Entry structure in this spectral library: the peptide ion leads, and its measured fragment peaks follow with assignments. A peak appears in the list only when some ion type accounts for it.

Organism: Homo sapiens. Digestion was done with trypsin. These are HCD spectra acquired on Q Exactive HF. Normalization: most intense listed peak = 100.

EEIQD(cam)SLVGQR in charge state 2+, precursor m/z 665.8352
ion 101.071: 14 <immonium Q>
ion 102.055: 9 <a1>
ion 158.092: 3 <y1-NH3>
ion 175.119: 35 <y1>
ion 231.098: 38 <a2>
ion 241.082: 25 <b2-H2O>
ion 242.151: 19 <internal IQ>
ion 259.093: 81 <b2>
ion 301.114: 5 <internal QD(cam)>
ion 303.178: 4 <y2>
ion 343.173: 4 <y3-NH3>
ion 354.166: 12 <b3-H2O>
ion 360.199: 92 <y3>
ion 414.199: 4 <internal IQD(cam)>
ion 459.268: 40 <y4>
ion 471.246: 27 <y8-H2O++>
ion 480.252: 5 <y8++>
ion 536.787: 3 <y9++>
ion 572.353: 21 <y5>
ion 654.279: 11 <b5-H2O>
ion 659.387: 48 <y6>
ion 831.433: 100 <y7>
ion 941.478: 5 <y8-H2O>
ion 942.461: 31 <y8-NH3>
ion 959.491: 82 <y8>
ion 1072.573: 37 <y9>
Est. probability: 0.90